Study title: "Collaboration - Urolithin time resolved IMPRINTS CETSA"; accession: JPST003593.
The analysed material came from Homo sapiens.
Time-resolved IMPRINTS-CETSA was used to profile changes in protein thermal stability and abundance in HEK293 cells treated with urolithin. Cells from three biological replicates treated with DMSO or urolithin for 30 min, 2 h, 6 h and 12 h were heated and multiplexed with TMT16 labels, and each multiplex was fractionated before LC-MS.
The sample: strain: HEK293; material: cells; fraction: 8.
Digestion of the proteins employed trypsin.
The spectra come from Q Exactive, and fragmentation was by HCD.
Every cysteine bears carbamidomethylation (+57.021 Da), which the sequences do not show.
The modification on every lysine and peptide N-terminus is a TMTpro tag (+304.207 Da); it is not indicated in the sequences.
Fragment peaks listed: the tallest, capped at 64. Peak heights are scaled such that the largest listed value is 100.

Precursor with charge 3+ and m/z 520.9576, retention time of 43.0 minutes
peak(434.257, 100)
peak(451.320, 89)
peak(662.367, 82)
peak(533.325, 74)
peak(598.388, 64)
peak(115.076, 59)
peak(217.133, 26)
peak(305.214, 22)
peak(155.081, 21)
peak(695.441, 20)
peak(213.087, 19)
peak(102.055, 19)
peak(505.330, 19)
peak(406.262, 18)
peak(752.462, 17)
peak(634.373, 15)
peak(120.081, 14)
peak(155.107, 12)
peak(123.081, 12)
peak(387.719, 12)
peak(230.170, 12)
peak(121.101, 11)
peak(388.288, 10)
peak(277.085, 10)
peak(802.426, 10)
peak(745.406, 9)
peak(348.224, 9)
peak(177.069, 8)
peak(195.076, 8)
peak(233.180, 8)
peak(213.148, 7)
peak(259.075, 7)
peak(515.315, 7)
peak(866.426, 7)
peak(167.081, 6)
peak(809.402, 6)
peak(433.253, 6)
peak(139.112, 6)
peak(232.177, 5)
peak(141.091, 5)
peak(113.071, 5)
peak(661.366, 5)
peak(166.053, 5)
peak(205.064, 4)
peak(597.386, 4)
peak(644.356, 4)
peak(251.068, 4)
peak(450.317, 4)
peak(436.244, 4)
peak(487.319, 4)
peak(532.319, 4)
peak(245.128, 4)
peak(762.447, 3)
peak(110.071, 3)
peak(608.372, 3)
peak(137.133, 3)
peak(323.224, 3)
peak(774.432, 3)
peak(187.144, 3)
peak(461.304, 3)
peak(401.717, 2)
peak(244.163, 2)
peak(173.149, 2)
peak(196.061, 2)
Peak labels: 102.055 Imm-E, 120.081 Imm-F, 155.081 int(GP), 177.069 int(M[+15.9949]G-CO), 205.064 int(M[+15.9949]G), 217.133 int(PF-CO), 245.128 int(PF), 259.075 int(EM[+15.9949]-H2O), 277.085 int(EM[+15.9949]), 305.214 whole tag, 348.224 y3^2, 406.262 a1, 434.257 b1, 451.320 y1, 505.330 a2, 515.315 b2-H2O, 533.325 b2, 598.388 y2, 634.373 a3, 644.356 b3-H2O, 662.367 b3, 695.441 y3, 745.406 b4-CH4SO, 752.462 y4, 802.426 b5-CH4SO, 809.402 b4, 866.426 b5
Best hit: EVEM[+15.9949]GPFK
Confidence in the match: very high
Molecular formula: C58[13C]14H115N11[15N]4O20S | Theoretical neutral mass: 1559.8515 Da | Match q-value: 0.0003 | Neutral mass: 1559.851 Da | Stretches of unproven order: none